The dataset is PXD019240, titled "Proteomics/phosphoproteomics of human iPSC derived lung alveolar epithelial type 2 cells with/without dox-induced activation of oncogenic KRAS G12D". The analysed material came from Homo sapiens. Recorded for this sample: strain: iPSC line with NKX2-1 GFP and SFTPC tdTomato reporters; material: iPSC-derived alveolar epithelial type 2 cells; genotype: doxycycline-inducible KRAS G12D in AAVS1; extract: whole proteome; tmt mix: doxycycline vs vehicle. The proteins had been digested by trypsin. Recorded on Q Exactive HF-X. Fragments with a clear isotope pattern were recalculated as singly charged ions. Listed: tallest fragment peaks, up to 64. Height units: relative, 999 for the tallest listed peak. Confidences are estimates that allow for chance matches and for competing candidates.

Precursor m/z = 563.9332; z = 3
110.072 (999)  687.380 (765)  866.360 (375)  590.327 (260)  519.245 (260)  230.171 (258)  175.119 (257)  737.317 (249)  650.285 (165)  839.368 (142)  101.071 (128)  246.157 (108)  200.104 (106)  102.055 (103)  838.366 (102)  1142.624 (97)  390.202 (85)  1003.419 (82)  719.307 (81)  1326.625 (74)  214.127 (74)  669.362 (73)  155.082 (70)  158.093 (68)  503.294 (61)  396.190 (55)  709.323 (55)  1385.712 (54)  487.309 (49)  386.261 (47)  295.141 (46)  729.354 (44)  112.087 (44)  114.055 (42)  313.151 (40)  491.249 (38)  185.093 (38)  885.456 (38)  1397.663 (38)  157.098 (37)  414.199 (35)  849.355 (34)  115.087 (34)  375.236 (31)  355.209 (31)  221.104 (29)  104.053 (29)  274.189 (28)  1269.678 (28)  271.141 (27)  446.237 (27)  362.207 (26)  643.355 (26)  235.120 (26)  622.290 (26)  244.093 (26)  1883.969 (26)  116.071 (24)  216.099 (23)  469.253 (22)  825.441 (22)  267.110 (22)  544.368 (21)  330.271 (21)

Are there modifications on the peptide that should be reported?
Yes. Present: a TMT 6/10/11-plex tag on the N-terminus and carbamidomethylation on C1.

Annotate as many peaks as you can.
[(101.07, "imm Q"), (102.06, "imm E"), (104.05, "imm M"), (110.07, "imm H"), (112.09, "imm R-NH3"), (157.10, "internal-PS-CO"), (158.09, "y1-NH3"), (175.12, "y1"), (185.09, "internal-PS"), (216.10, "internal-SQ"), (230.17, "cleaved tag"), (235.12, "internal-HP"), (267.11, "internal-EH"), (274.19, "y2"), (295.14, "internal-PSQ-H2O"), (313.15, "internal-PSQ"), (362.21, "a1"), (375.24, "y3"), (390.20, "b1"), (414.20, "internal-PSQT"), (491.25, "a2"), (503.29, "y4"), (519.25, "b2"), (590.33, "y5"), (622.29, "a3"), (650.29, "b3"), (687.38, "y6"), (709.32, "a4"), (719.31, "b4-H2O"), (737.32, "b4"), (838.37, "a5"), (866.36, "b5"), (1003.42, "b6")]

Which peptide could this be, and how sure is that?
1. [TMT6plex]-C[Carbamidomethyl]EMSEHPSQTVR | firm, 99%